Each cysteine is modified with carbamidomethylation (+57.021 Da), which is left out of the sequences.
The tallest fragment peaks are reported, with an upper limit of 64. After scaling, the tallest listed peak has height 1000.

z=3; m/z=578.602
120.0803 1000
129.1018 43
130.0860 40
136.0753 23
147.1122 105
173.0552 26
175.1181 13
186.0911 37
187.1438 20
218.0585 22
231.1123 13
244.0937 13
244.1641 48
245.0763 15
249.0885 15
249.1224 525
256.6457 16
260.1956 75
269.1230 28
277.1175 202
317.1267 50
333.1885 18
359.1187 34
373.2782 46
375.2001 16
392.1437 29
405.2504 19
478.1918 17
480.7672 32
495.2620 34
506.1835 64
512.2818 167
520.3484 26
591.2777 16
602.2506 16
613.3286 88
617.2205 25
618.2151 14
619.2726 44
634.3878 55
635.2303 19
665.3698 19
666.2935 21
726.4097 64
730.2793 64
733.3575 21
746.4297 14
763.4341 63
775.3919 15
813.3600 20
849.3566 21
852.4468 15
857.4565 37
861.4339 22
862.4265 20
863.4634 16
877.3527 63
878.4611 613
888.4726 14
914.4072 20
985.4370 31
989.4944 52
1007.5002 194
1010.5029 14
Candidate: CGVPDSGGFMLTPGNPK
Chance of being right: 99%
Chemical formula: C74H116N20O24S2
Calculated monoisotopic mass: 1732.7913 Da
Bond coverage: 9 of 16
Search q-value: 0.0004
From protein: Neutrophil collagenase (MMP8, P22894)
Taxon: Homo sapiens
Residues whose order the peaks leave open: C1-G2, P4-G8, P13-N15
Fragment ions:
120.0803 1000 = immonium F
129.1018 43 = y1-H2O
130.0860 40 = y1-NH3
136.0753 23 = n/a
147.1122 105 = y1
173.0552 26 = n/a
175.1181 13 = n/a
186.0911 37 = n/a
187.1438 20 = n/a
218.0585 22 = b2
231.1123 13 = n/a
244.0937 13 = n/a
244.1641 48 = y2
245.0763 15 = n/a
249.0885 15 = n/a
249.1224 525 = n/a
256.6457 16 = y5 2+
260.1956 75 = n/a
269.1230 28 = internal PGN
277.1175 202 = n/a
317.1267 50 = b3
333.1885 18 = n/a
359.1187 34 = n/a
373.2782 46 = n/a
375.2001 16 = n/a
392.1437 29 = n/a
405.2504 19 = n/a
478.1918 17 = n/a
480.7672 32 = n/a
495.2620 34 = n/a
506.1835 64 = n/a
512.2818 167 = y5
520.3484 26 = n/a
591.2777 16 = n/a
602.2506 16 = n/a
613.3286 88 = y6
617.2205 25 = n/a
618.2151 14 = n/a
619.2726 44 = n/a
634.3878 55 = n/a
635.2303 19 = n/a
665.3698 19 = n/a
666.2935 21 = n/a
726.4097 64 = y7
730.2793 64 = b8
733.3575 21 = n/a
746.4297 14 = n/a
763.4341 63 = n/a
775.3919 15 = n/a
813.3600 20 = n/a
849.3566 21 = a9
852.4468 15 = n/a
857.4565 37 = y8
861.4339 22 = n/a
862.4265 20 = n/a
863.4634 16 = n/a
877.3527 63 = b9
878.4611 613 = n/a
888.4726 14 = n/a
914.4072 20 = n/a
985.4370 31 = n/a
989.4944 52 = n/a
1007.5002 194 = n/a
1010.5029 14 = n/a
Likely interfering peptide: FEDENFILK, charge 2, m/z 577.79; its peaks: y2 260.1956, b2 277.1175, y3 373.2782, b3 392.1437, y4 520.3484, y5 634.3878, b5 635.2303, y6 763.4341, y7 878.4611, y8 1007.5002

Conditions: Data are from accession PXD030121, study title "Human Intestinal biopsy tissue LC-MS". The sample was obtained from Homo sapiens. Experimental condition: material: colon biopsy tissue; clinical group: severe ulcerative colitis; treatment: none (no infliximab history). Proteolysis: trypsin. Tandem mass spectra were obtained on Orbitrap Exploris 480 by means of HCD fragmentation.